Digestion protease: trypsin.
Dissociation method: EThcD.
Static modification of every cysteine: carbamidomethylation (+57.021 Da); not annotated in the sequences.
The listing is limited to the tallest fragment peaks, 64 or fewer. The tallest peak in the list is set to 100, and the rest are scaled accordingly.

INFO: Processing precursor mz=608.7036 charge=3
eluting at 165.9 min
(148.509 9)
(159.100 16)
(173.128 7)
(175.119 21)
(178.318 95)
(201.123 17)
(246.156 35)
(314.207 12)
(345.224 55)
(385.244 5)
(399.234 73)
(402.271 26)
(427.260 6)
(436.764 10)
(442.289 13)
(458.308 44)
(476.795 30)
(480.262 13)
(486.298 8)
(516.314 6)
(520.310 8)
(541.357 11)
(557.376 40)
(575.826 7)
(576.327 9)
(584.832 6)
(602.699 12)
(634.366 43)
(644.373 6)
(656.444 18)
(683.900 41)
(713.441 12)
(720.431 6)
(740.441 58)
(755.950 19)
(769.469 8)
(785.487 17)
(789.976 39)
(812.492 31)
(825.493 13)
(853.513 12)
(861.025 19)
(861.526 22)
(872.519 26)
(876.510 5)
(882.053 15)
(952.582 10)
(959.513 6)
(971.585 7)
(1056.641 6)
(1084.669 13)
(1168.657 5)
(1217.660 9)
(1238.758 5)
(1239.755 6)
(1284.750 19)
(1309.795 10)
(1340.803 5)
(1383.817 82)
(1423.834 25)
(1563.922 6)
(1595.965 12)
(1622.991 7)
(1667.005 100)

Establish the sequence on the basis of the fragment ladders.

Charge 3+ and m/z 608.7036 put the neutral mass of the precursor at 1823.089 Da.

y series, read from the C-terminus, starting from water plus a proton (19.018):
y1 175.119: +156.101 = R
y2 246.156: +71.037 = A
y3 345.224: +99.068 = V
y4 458.308: +113.084 = L/I
y5 557.376: +99.068 = V
y6 656.444: +99.068 = V
y7 785.487: +129.043 = E
y8 872.519: +87.032 = S
y9 971.585: +99.066 = V
y10 1084.669: +113.084 = L/I
Whole peptide (MH+) minus the last y ion: 739.43 = an unread stretch

b ladder (N-terminus first), start = proton (1.007):
b2 201.123: +200.116 = perhaps L/I + S, or T + V (order unknown)
b3 314.207: +113.084 = L/I
b4 385.244: +71.037 = A
b(n) 853.513: +468.269 = an unread stretch
b(n) 952.582: +99.069 = V
b(n) 1168.657: +216.075 = perhaps D + T, or E + S (order unknown)

Between the cleavages of b 385.244 and y 1084.669, by the precursor mass: 355.19 = an unread stretch

Together the steps give <200.116>LA<355.19>LVSEVVLVAR, with each open stretch written as its mass. L is written for L/I.

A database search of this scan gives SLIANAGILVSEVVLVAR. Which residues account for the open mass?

- SL: calculated 200.116, observed 200.116
- NAGI: calculated 355.186, observed 355.19
The whole peptide comes to 1823.088 Da, against 1823.089 measured.

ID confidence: 99%
Explained peaks: 1667.005 c17 | 1383.817 c14 | 345.224 y3 | 458.308 y4 | 557.376 y5 | 246.156 y2 | 812.492 y16++ | 872.519 y8 | 402.271 c4 | 1423.834 z14 | 861.526 z17++ iso1 | 175.119 y1 | 755.950 y15++ | 1284.750 c13 | 861.025 z17++ | 656.444 y6 | 785.487 y7 | 201.123 b2 | 159.100 z1 | 442.289 z4 | 1084.669 y10 | 853.513 b9 | 314.207 b3 | 1595.965 c16 | 602.699 precursor-H2O+++ | 541.357 z5 | 952.582 b10 | 1309.795 z13 | 436.764 y8++ | 769.469 z7 | 486.298 y9++ | 173.128 a2 | 971.585 y9 | 1056.641 c11 | 516.314 c5 | 720.431 y14++ | 1239.755 z12 iso1 | 644.373 c7 | 385.244 b4 | 1238.758 z12 | 1168.657 b12